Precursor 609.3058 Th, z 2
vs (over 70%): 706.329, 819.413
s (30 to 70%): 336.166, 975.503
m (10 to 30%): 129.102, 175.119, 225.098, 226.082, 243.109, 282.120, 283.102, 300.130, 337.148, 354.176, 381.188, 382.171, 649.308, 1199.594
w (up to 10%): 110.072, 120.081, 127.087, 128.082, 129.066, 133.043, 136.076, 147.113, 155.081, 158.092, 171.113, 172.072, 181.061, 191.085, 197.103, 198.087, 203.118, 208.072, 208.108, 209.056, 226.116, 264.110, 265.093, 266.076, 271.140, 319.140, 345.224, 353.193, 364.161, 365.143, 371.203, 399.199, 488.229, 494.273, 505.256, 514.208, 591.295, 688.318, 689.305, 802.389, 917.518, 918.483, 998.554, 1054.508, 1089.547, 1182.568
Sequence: QNGVLGGSC(cam)GIR
P(correct): 0.99
Monoisotopic mass: 1216.5983 Da; Precursor mass error: -1.0 ppm; Matched intensity: 64%; Backbone bonds with an ion: 9 of 11; Observed mass: 1216.597 Da; Residues whose order the peaks leave open: G7-S8, G10-I11
Ion assignments:
ion	m/z
y_1	175.119
y_3	345.224
y_4	505.256
y_6	649.308
y_7	706.329
y_8	819.413
y_9	918.483
y_10	975.503
y_11	1089.547
b_2	243.109
b_3	300.130
b_4	399.199
y_1-NH3	158.092
y_4-NH3	488.229
y_7-H2O	688.318
y_7-NH3	689.305
y_8-NH3	802.389
b_2-H2O	225.098
b_2-NH3	226.082
b_3-H2O	282.120
b_3-NH3	283.102
b_4-H2O	381.188
b_4-NH3	382.171
b_5-H2O	494.273
a_4	371.203
int LG	171.113
int NG	172.072
int NGV	271.140
imm. C(cam)	133.043

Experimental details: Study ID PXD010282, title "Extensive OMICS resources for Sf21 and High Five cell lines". Organisms in this study: Spodoptera frugiperda and Trichoplusia ni. Recorded for this sample: strain: Sf21; material: cells; extract: tryptic peptides, high pH reversed-phase prefractionated; method: MaxQuant Andromeda peak list, HCD FTMS. Digest: trypsin. Processing: isotope clusters collapsed and converted to charge 1; other peaks left as measured.